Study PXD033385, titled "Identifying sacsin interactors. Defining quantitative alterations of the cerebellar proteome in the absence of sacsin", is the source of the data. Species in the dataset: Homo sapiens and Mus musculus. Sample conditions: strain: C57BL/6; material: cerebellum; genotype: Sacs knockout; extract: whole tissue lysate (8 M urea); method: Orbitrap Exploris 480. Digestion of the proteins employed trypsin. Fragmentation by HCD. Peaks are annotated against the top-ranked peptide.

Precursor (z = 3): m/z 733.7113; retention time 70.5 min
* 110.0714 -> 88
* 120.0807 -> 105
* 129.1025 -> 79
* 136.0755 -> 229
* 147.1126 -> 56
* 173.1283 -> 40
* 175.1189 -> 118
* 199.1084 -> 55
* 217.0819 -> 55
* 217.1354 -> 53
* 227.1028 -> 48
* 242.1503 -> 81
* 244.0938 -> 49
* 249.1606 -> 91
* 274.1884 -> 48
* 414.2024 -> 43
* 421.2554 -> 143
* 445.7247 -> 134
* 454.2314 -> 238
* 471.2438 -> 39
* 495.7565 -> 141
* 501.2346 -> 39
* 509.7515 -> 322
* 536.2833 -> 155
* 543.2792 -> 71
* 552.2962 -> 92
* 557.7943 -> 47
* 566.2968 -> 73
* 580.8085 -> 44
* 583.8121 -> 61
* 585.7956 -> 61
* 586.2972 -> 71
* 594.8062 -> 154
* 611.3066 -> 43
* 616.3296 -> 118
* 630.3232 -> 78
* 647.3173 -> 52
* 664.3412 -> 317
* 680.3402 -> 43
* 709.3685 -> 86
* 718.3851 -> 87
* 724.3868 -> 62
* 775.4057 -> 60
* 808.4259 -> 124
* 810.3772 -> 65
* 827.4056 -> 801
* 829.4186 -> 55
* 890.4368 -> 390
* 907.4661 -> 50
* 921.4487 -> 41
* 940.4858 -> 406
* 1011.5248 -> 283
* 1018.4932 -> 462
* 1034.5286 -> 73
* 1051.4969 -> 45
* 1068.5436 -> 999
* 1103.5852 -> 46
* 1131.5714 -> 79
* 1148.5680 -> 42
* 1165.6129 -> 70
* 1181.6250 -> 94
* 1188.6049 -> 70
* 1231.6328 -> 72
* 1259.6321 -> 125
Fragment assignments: 175.1189 is y1 +R, 274.1884 is y2 +V, 421.2554 is y3 +F, 536.2833 is y4 +D, 664.3412 is y5 +Q, 827.4056 is y6 +Y, 414.2024 is y6^2, 940.4858 is y7 +L, 1011.5248 is y8 +A, 1068.5436 is y9 +G, 1181.6250 is y10 +L, 718.3851 is b6, 775.4057 is b7 +G, 890.4368 is b8 +D, 445.7247 is b8^2, 1018.4932 is b9 +Q, 509.7515 is b9^2, 1131.5714 is b10 +L, 566.2968 is b10^2, 1188.6049 is b11 +G, 594.8062 is b11^2, 1259.6321 is b12 +A, 630.3232 is b12^2, 647.3173 is y5-NH3, 810.3772 is y6-NH3, 921.4487 is y16-NH3^2, 501.2346 is b9-NH3^2, 585.7956 is b11-H2O^2, 586.2972 is b11-NH3^2, 1103.5852 is a10, 242.1503 is int. QL, 244.0938 is int. DQ, 120.0807 is F immonium, 136.0755 is Y immonium
Shortlist:
1. PSRYITGDQLGALYQDFVR (secure)
Elemental formula: C99H151N27O30
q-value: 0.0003
Measured neutral mass: 2198.112 Da
Peptide ends: one end was not made by the enzyme